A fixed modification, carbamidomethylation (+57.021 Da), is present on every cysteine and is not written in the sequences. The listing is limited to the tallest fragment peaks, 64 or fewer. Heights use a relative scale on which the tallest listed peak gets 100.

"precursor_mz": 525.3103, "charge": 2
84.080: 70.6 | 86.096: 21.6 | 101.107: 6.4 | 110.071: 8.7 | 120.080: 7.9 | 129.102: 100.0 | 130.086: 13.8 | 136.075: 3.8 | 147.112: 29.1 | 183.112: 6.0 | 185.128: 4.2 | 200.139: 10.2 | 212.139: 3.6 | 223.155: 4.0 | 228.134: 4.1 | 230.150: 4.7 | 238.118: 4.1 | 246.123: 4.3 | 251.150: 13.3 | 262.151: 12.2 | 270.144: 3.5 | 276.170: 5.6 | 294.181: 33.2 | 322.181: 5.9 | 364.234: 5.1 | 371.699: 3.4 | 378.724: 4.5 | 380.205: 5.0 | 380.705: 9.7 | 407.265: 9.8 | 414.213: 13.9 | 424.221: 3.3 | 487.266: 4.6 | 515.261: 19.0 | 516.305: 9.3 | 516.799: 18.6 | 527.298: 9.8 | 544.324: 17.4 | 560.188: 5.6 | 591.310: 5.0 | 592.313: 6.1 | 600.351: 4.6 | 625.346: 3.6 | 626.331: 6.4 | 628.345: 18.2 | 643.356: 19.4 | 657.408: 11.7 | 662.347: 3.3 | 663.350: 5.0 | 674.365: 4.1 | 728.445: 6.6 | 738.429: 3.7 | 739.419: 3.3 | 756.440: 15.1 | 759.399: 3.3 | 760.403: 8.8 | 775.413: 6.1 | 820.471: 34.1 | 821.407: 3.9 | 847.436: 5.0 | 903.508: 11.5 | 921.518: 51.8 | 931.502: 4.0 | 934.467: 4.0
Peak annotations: 147.112 is y1; 294.181 is y2; 407.265 is y3; 544.324 is y4; 657.408 is y5; 820.471 is y6; 921.518 is y7; 230.150 is b2; 643.356 is b5; 322.181 is b5^2+; 756.440 is b6; 378.724 is b6^2+; 903.508 is b7; 129.102 is y1-18; 130.086 is y1-17; 276.170 is y2-18; 527.298 is y4-17; 212.139 is b2-18; 625.346 is b5-18; 626.331 is b5-17; 738.429 is b6-18; 739.419 is b6-17; 101.107 is a1; 728.445 is a6; 516.305 is p-18^2+; 516.799 is p-17^2+; 223.155 is internal LH-28; 251.150 is internal LH; 364.234 is internal LHI; 414.213 is internal YLH; 515.261 is internal TYLH; 84.080 is imm(K-17); 86.096 is imm(L/I); 110.071 is imm(H); 120.080 is imm(F); 136.075 is imm(Y)
Proposed peptide: KTYLHIFK
Chance of being right: 0.99
Runners-up: none
Modified residues: none; Chemical formula: C52H80N12O11; Theoretical neutral mass: 1048.6070 Da; Intensity explained: 79%; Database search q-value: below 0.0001; Measured neutral mass: 1048.606 Da; Order not fixed by the main ion series: none

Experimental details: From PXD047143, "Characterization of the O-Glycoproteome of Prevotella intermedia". This one is from Prevotella intermedia ATCC 25611 = DSM 20706. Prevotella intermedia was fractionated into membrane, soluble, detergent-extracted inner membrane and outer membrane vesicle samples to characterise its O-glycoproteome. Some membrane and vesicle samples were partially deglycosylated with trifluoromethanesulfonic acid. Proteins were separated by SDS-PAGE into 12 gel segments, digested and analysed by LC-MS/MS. Recorded for this sample: strain: ATCC 25611. Proteins were cut into peptides with trypsin. These spectra were measured on Orbitrap Fusion Lumos.